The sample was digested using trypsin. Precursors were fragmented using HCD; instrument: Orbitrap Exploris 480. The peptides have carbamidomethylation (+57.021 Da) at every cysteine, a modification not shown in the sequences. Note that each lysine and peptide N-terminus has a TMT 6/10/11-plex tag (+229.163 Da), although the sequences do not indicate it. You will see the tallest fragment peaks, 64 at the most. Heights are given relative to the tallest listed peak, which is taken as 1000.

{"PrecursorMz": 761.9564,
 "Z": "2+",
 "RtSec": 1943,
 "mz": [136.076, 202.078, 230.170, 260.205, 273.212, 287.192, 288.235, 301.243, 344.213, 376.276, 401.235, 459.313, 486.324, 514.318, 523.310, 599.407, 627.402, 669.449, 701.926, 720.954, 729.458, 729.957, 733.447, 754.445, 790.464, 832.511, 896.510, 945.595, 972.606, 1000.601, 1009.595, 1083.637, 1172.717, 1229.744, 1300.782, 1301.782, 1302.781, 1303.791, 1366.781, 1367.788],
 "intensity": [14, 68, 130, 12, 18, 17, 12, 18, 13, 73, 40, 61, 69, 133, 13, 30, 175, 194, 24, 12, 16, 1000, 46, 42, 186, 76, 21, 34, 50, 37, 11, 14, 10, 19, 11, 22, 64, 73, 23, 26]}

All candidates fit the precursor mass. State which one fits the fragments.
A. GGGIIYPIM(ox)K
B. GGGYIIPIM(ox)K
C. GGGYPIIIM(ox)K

Answer: A, GGGIIYPIM(ox)K. Matches among the b and y ions: 12 for A, 8 for B and 6 for C.

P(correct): 99%
Annotation: 729.96 p-CH4SO++; 669.45 y4-CH4SO; 790.46 b6; 627.40 b5; 514.32 b4; 230.17 intact tag; 832.51 y5-CH4SO; 376.28 y1; 486.32 a4; 459.31 y2-CH4SO; 972.61 a8; 733.45 y4; 401.24 b3; 1000.60 b8; 945.60 y6-CH4SO; 599.41 a5; 896.51 y5; 287.19 b1; 136.08 immonium Y; 1083.64 b9-CH4SO; 523.31 y2; 344.21 b2; 1009.60 y6; 1172.72 y9-CH4SO